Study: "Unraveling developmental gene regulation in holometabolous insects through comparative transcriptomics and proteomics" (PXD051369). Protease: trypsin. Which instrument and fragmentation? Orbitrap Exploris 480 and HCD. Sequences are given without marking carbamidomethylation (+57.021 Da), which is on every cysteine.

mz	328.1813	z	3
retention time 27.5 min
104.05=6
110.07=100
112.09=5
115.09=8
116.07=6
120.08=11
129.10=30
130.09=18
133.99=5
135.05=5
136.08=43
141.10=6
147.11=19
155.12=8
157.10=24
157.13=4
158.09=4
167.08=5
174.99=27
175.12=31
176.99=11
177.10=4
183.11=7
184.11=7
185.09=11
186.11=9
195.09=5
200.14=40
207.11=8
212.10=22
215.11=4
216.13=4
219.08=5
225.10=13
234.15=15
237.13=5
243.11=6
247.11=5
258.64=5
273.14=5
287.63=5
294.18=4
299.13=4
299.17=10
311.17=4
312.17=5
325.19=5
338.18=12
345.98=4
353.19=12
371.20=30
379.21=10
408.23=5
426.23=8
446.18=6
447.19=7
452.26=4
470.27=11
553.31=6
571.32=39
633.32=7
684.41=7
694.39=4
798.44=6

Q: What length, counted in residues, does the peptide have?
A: Number of residues: 9.

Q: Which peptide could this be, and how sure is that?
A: SPNITVHSK [confident, 99%]

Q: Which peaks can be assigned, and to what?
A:
147.11	y1
234.15	y2
371.20	y3
186.11	y3++
470.27	y4
571.32	y5
684.41	y6
798.44	y7
299.17	y8+++
185.09	b2
299.13	b3
129.10	y1-H2O
130.09	y1-NH3
216.13	y2-H2O
353.19	y3-H2O
177.10	y3-H2O++
452.26	y4-H2O
553.31	y5-H2O
167.08	b2-H2O
157.10	a2
184.11	PN-CO internal
212.10	PN internal
225.10	HS internal
237.13	VH internal
325.19	PNI internal
338.18	TVH internal
426.23	PNIT internal
110.07	imm. H